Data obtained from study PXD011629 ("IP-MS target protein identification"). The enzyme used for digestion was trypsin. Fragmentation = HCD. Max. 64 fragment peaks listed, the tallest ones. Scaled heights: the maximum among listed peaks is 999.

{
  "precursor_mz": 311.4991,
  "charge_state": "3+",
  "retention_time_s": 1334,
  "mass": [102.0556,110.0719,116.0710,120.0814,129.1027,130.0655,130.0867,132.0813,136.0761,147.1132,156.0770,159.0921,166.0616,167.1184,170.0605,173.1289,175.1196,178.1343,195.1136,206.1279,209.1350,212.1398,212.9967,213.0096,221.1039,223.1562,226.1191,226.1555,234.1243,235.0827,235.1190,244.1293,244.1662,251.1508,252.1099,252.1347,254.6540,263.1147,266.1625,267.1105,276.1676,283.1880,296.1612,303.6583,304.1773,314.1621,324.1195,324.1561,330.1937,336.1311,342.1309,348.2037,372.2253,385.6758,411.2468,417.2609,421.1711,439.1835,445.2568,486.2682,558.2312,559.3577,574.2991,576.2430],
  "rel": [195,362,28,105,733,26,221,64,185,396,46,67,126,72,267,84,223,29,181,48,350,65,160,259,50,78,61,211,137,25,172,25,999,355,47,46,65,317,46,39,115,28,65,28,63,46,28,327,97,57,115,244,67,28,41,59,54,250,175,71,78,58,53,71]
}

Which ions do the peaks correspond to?
Imm-E 102.0556, Imm-H 110.0719, y(1)-18 129.1027, y(1)-17 130.0867, y(1) 147.1132, a(2) 223.1562, y(2)-18 226.1555, y(2) 244.1662, b(2) 251.1508, internal PED-18 324.1195, internal PPE 324.1561, b(3)-18 330.1937, internal PED 342.1309, b(3) 348.2037, a(4) 417.2609, internal PPED 439.1835, b(4) 445.2568, b(5) 574.2991

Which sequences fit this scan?
LHPPEDPK (prob. 99%)

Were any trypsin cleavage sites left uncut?
Missed sites: 0.

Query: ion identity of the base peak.
The signal at m/z 244.1662 corresponds to y(2), namely the last 2 residues (PK), charge 1+.

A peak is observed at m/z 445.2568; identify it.
m/z 445.2568 is assigned as b(4), that is, the first 4 residues (LHPP), charge 1+.

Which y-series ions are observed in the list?
y1 and y2.